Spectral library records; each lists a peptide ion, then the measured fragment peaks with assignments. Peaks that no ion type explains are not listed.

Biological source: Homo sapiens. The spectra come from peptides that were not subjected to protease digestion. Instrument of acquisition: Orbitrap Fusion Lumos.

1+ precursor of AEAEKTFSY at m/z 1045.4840
173.092 20 a2
201.087 100 b2
221.128 9 TF-CO internal
230.150 6 KT internal
235.107 5 FS internal
240.134 62 EK-H2O internal
249.123 8 TF internal
258.144 16 EK internal
269.112 9 y2
272.124 71 b3
311.171 11 AEK-H2O internal
312.118 7 EAE-H2O internal
329.181 13 AEK internal
330.128 9 EAE internal
336.154 5 TFS internal
341.179 5 EKT-H2O internal
359.189 6 EKT internal
373.171 24 a4
377.218 4 KTF internal
383.156 4 b4-H2O
401.166 46 b4
430.228 12 AEKT internal
464.249 5 KTFS internal
511.252 5 b5-H2O
529.260 16 b5
602.313 7 a6
612.298 33 b6-H2O
630.308 72 b6
645.323 33 y5
749.381 9 a7
759.367 17 b7-H2O
774.367 7 y6
777.378 16 b7
845.398 6 y7
864.406 6 b8
1027.473 5 parent-H2O
Assignment confidence: very strong, 99%

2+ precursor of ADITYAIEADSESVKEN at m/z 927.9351
136.076 4 Y immonium
215.139 5 IT internal
237.123 4 TY-CO internal
244.092 10 y2-H2O
262.103 4 y2
265.117 7 TY internal
300.155 13 b3
336.154 10 TYA internal
373.171 4 y3-NH3
383.192 26 b4-H2O
390.197 54 y3
401.202 25 b4
449.238 9 ITYA internal
489.266 9 y4
536.270 7 a5
546.255 24 b5-H2O
564.266 20 b5
576.298 21 y5
607.306 8 a6
617.292 25 b6-H2O
635.302 39 b6
705.342 8 y6
730.375 10 b7-H2O
748.386 15 b7
775.346 6 y7-NH3
792.373 24 y7
877.430 11 b8
907.399 32 y8
930.454 5 b9-H2O
948.473 5 b9
978.436 57 y9
1063.490 6 b10
1089.466 15 y10-H2O
1090.455 13 y10-NH3
1107.477 100 y10
1202.545 5 y11-H2O
1203.534 9 y11-NH3
1220.561 84 y11
1273.591 7 y12-H2O
1274.575 11 y12-NH3
1291.598 95 y12
1454.661 46 y13
1555.712 23 y14
Assignment confidence: very strong, 99%

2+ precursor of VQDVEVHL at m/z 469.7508
110.071 4 H immonium
132.102 1 y1
200.139 3 a2
211.107 13 b2-NH3
228.134 28 b2
237.134 1 VH internal
244.092 3 QD internal
251.149 2 y2-H2O
269.160 25 y2
298.672 1 y5++
326.134 3 b3-NH3
343.160 7 b3
344.143 2 DVE internal
366.177 2 EVH internal
368.228 10 y3
395.689 1 b7-NH3++
404.202 3 b7++
443.212 1 DVEV internal
465.245 1 VEVH internal
479.259 2 y4-H2O
497.271 13 y4
571.270 2 b5
596.339 13 y5
693.355 4 y6-H2O
711.365 100 y6
821.414 29 y7-H2O
822.397 35 y7-NH3
839.424 35 y7
938.491 20 parent
Assignment confidence: very strong, 99%

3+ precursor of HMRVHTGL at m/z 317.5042
110.071 38 H immonium
132.102 11 y1
189.123 5 y2
213.107 3 b3++
269.106 3 b2
322.657 2 b5-NH3++
401.201 2 b7-H2O++
425.206 8 b3
496.281 21 a4
507.248 3 b4-NH3
524.275 8 b4
633.338 100 a5
661.331 54 b5
744.370 24 b6-H2O
791.408 3 a7
819.400 11 b7
Assignment confidence: very strong, 99%

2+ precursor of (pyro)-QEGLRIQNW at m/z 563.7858
159.091 43 W immonium
205.097 33 y1
241.082 4 b2
302.112 16 y2-NH3
319.139 21 y2
429.188 5 y3-H2O
567.286 38 b5
652.377 12 a6
680.371 40 b6
699.357 5 y5-NH3
716.386 8 y5
780.435 19 a7
808.429 100 b7
886.495 4 y7
894.477 8 a8
904.459 4 b8-H2O
922.473 67 b8
Assignment confidence: very strong, 99%

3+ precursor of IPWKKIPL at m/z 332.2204
159.091 11 W immonium
229.154 100 y2
318.203 6 b5-H2O++
342.239 5 y3
392.757 8 y6++
598.431 15 y5
635.402 25 b5-H2O
653.410 47 b5
881.557 54 y7
Assignment confidence: very strong, 99%